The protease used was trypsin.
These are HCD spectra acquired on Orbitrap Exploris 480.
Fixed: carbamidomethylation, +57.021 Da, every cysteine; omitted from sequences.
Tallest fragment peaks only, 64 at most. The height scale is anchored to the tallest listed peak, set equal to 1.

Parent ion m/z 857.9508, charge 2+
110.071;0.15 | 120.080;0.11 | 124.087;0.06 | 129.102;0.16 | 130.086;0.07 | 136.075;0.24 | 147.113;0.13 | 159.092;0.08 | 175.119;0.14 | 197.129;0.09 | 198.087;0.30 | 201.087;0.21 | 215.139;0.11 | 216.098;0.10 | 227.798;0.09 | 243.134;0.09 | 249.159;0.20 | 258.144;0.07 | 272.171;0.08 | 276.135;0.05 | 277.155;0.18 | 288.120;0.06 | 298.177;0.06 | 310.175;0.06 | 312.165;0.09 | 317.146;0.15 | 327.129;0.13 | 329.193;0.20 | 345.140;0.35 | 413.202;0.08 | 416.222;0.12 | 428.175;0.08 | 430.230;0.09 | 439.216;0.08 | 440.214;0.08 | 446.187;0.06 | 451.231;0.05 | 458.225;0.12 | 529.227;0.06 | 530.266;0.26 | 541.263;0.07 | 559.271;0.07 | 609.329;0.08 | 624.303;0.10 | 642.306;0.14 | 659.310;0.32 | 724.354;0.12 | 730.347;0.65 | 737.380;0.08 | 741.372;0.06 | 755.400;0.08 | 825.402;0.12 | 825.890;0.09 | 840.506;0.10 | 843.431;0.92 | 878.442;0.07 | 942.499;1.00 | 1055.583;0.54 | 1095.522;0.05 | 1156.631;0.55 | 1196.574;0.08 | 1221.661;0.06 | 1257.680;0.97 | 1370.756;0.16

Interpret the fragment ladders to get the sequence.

A precursor at m/z 857.9508 with charge 2+ means a neutral mass of 1713.887 Da.

The y ladder begins at 19.018 (water plus a proton) and is read from the C-terminus:
y1 175.119: +156.101 = R
y3 329.193: +154.074 = perhaps G + P (order unknown)
y4 416.222: +87.029 = S
y5 530.266: +114.044 = N
y6 659.310: +129.044 = E
y7 730.347: +71.037 = A
y8 843.431: +113.084 = L/I
y9 942.499: +99.068 = V
y10 1055.583: +113.084 = L/I
y11 1156.631: +101.048 = T
y12 1257.680: +101.049 = T
y13 1370.756: +113.076 = L/I
From the last y ion up to MH+: 344.14 = unidentified residues

b ladder (N-terminus first), start = proton (1.007):
b ion 216.098: +215.091 = perhaps N + T, or Q + S (order unknown)
b ion 345.140: +129.042 = E
b ion 458.225: +113.085 = L/I
b ion 559.271: +101.046 = T

That gives <gap 215.091>ELTTLVLAENS<gap 154.074>R; these steps do not settle the rest. Any L could be I.

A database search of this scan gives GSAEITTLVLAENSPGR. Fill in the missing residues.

215.091 Da is GSA, whose residues add up to 215.091.
154.074 Da is PG, whose residues add up to 154.074.
Whole peptide: calculated 1713.890 Da, measured 1713.887.

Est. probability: 99%
Ion assignments: 175.119 y1; 329.193 y3; 416.222 y4; 530.266 y5; 659.310 y6; 730.347 y7; 843.431 y8; 942.499 y9; 1055.583 y10; 1156.631 y11; 1257.680 y12; 1370.756 y13; 216.098 b3; 345.140 b4; 458.225 b5; 559.271 b6; 312.165 y3-NH3; 198.087 b3-H2O; 327.129 b4-H2O; 440.214 b5-H2O; 541.263 b6-H2O; 642.306 b7-H2O; 317.146 a4; 430.230 a5; 197.129 int(IT-H2O); 201.087 int(AE); 215.139 int(IT); 243.134 int(EI); 288.120 int(SAE); 428.175 int(ENSP)